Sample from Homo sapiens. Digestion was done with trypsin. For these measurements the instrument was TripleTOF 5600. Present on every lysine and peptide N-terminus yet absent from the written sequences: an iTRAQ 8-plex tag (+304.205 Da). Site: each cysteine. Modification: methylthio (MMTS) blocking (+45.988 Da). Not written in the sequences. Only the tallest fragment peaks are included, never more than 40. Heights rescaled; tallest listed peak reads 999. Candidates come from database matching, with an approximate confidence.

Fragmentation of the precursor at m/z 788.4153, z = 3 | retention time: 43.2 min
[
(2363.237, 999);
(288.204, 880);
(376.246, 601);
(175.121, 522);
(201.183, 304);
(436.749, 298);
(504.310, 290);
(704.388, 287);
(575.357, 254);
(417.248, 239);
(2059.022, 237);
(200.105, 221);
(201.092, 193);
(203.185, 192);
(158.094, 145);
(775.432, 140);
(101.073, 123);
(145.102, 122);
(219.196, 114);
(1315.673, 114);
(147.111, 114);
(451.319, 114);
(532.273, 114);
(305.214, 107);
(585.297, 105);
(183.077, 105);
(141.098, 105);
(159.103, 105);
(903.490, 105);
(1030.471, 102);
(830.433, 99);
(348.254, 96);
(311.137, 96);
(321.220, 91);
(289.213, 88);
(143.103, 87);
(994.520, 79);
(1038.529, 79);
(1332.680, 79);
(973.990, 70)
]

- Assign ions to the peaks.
  y1 +R at 175.121, y2 +L at 288.204, y3 +E at 417.248, y4 +D at 532.273, y7^2 +ALR at 436.749, y11 at 1332.680, y14^2 +AQQ at 830.433, b1 +A at 376.246, b2 +Q at 504.310, b4 +AE at 704.388, b5 +A at 775.432, b6 +Q at 903.490, b15^2 at 973.990, b16^2 +E at 1038.529, y1-NH3 at 158.094, y11-NH3 at 1315.673, b16-NH3 at 2059.022, a1 at 348.254, parent at 2363.237, internal-QA at 200.105, tag ion at 305.214

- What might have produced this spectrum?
  AQAEAQQPTFDALRDELR (99%)